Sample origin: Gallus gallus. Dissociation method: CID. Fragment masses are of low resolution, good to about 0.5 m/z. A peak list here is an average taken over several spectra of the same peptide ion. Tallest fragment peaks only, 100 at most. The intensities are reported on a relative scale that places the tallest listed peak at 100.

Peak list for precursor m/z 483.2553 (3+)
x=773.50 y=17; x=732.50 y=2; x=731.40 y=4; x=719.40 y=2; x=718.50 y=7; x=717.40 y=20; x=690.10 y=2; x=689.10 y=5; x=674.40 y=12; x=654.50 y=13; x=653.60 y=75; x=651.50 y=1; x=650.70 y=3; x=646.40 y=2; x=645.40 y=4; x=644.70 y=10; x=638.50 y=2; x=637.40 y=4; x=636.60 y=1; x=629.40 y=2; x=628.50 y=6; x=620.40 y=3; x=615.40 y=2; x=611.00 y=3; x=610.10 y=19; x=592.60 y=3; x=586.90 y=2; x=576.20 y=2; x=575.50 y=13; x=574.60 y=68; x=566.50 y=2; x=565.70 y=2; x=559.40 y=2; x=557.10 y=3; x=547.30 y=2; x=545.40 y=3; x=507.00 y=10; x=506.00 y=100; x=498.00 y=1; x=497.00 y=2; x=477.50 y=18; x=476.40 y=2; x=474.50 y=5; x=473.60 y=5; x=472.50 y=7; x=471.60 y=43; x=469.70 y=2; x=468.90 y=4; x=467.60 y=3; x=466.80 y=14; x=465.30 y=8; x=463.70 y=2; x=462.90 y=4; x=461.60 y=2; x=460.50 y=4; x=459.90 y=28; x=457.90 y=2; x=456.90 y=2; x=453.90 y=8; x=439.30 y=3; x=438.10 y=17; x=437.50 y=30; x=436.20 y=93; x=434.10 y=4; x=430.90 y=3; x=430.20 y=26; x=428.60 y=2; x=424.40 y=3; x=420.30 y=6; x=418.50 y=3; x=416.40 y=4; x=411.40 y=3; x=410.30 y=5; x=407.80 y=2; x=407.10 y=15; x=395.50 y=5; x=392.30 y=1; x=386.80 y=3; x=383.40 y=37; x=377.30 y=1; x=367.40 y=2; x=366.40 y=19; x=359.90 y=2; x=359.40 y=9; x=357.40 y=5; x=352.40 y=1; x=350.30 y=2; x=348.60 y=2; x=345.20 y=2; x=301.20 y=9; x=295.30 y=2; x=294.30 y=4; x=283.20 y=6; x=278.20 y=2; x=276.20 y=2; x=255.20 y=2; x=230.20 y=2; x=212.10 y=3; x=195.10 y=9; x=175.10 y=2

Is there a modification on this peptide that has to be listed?
No, nothing to report.

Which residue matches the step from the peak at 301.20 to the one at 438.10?
Taking the difference yields 136.90, in agreement with histidine (H), residue mass 137.06.

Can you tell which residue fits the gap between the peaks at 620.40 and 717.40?
For a gap of 97.00, the match is proline (P), with residue mass 97.05.

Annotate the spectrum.
y(3)^2+ +LTR 195.10; y(6) +GSS 620.40; y(7) +P 717.40; y(7)^2+ 359.40; y(8)^2+ +R 437.50; y(9)^2+ +H 506.00; y(10)^2+ +H 574.60; y(10)^3+ 383.40; y(11)^2+ +A 610.10; y(11)^3+ 407.10; y(12)^2+ +S 653.60; y(12)^3+ 436.20; y(13)^3+ +A 459.90; b(4) 301.20; b(5) +H 438.10; b(7) +HR 731.40; b(7)^2+ 366.40; precursor-18^3+ 477.50; b(5) 13C 439.30; y(7) 13C 718.50; b(7) 13C 732.50

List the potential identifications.
AASAHHRPGSSLTR [almost certain, 99%]